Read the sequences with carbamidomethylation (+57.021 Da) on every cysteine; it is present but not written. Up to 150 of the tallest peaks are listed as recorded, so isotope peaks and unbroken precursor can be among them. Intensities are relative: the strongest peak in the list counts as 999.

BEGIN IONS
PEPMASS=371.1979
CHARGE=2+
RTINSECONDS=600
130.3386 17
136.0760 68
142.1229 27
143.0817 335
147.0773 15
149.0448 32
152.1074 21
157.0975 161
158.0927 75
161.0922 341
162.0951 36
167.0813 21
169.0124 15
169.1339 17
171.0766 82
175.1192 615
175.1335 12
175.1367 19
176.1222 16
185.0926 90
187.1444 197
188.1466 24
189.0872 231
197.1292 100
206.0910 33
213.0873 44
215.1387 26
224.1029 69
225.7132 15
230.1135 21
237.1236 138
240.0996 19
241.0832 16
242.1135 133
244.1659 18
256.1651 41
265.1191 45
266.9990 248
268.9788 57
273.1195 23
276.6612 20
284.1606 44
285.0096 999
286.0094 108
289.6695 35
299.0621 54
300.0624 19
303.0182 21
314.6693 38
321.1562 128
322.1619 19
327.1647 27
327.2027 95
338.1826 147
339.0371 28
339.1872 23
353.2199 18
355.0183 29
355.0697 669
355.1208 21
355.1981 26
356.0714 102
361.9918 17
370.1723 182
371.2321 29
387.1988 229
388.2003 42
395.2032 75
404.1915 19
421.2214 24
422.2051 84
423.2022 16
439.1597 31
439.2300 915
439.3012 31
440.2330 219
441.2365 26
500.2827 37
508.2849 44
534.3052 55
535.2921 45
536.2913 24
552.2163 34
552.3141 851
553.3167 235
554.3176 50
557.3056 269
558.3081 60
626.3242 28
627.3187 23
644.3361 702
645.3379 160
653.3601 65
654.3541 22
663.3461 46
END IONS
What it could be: {"PSGIPDR": "high"}
Modified residues: none; Elemental formula: C31H52N10O11; Theoretical neutral mass: 740.3817 Da; Mass error: -0.6 ppm; Bond coverage: 5 of 6; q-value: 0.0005; Precursor neutral mass: 740.381 Da; Order not shown by the fragments: P5-D6
Fragment annotation:
m/z 157.0975: a2
m/z 158.0927: y1-NH3
m/z 167.0813: b2-H2O
m/z 175.1192: y1
m/z 176.1222: y1 iso1
m/z 185.0926: b2
m/z 224.1029: b3-H2O
m/z 242.1135: b3
m/z 273.1195: y2-NH3
m/z 327.2027: a4
m/z 355.1981: b4
m/z 387.1988: y3
m/z 388.2003: y3 iso1
m/z 500.2827: y4
m/z 557.3056: y5
m/z 558.3081: y5 iso1
m/z 626.3242: y6-H2O
m/z 644.3361: y6
m/z 645.3379: y6 iso1

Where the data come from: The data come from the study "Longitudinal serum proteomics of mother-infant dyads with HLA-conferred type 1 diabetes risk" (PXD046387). The material is from Homo sapiens. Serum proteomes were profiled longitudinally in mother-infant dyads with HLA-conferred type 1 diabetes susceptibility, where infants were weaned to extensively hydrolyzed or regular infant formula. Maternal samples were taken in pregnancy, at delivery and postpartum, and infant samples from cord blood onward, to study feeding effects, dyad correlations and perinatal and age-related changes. The proteins had been digested by trypsin. Spectra were acquired by HCD fragmentation; the instrument was Q Exactive HF.